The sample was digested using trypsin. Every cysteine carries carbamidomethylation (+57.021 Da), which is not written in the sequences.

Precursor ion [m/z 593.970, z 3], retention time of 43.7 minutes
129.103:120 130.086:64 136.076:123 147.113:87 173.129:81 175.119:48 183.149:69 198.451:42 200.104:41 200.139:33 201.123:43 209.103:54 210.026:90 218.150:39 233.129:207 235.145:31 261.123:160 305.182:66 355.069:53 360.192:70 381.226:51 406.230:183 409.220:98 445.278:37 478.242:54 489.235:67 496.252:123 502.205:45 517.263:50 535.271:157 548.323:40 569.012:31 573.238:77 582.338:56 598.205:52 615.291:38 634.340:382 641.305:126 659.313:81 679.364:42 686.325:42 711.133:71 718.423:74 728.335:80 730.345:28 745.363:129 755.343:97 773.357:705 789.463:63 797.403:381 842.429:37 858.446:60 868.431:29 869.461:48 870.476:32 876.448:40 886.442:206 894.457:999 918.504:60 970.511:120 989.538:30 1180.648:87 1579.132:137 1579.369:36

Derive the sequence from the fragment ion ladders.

With a charge of 3+, the precursor at m/z 593.970 amounts to 1778.888 Da as a neutral molecule.

y series read C-terminus first; origin at water plus a proton (19.018):
y1 147.113: +128.095 = K
y2 218.150: +71.037 = A
y3 305.182: +87.032 = S
y4 406.230: +101.048 = T
y5 535.271: +129.041 = E
y6 634.340: +99.069 = V
y7 797.403: +163.063 = Y
y8 894.457: +97.054 = P
Delta (MH+ - last y): 885.44 = an unassigned stretch

Stepping through the b ions from the N-terminus, beginning from a proton (1.007):
b2 201.123: +200.116 = perhaps L/I + S, or T + V (order unknown)
b4 409.220: +208.097 = perhaps A + H (order unknown)
b5 496.252: +87.032 = S
b6 659.313: +163.061 = Y
b7 773.357: +114.044 = N
b8 886.442: +113.085 = L/I

Sequence with mass gaps: {200.116}{208.097}SYNLPYVETSAK. Leu and Ile weigh the same, so both are written L.

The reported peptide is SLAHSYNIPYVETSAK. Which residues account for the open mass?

200.116 Da is SL, whose residues add up to 200.116.
208.097 Da is AH, whose residues add up to 208.096.
Calculated mass 1778.884 Da; observed 1778.888 Da.

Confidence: 99%
Interpreted peaks:
y8 894.457
b7 773.357
y6 634.340
y7 797.403
internal-PY-CO 233.129
b8 886.442
y4 406.230
internal-PY 261.123
y5 535.271
a7 745.363
b6-H2O 641.305
b5 496.252
imm. Y 136.076
y1-H2O 129.103
b4 409.220
b7-H2O 755.343
y1 147.113
a2 173.129
b6 659.313
internal-PYV 360.192
internal-PYVE 489.235
y3 305.182
y1-NH3 130.086
a8 858.446
b5-H2O 478.242
internal-AH 209.103
a4 381.226
y5-H2O 517.263
internal-HSYN 502.205
b2 201.123
y8-H2O 876.448
y2 218.150
y2-H2O 200.139
y9-H2O 989.538
b8-H2O 868.431
Probably co-isolated: AGAAEAGLPLYR, 2+, precursor 594.82. Ions: y1 175.119, b3 200.104, y4 548.323, y6 718.423, y7 789.463, y8 918.504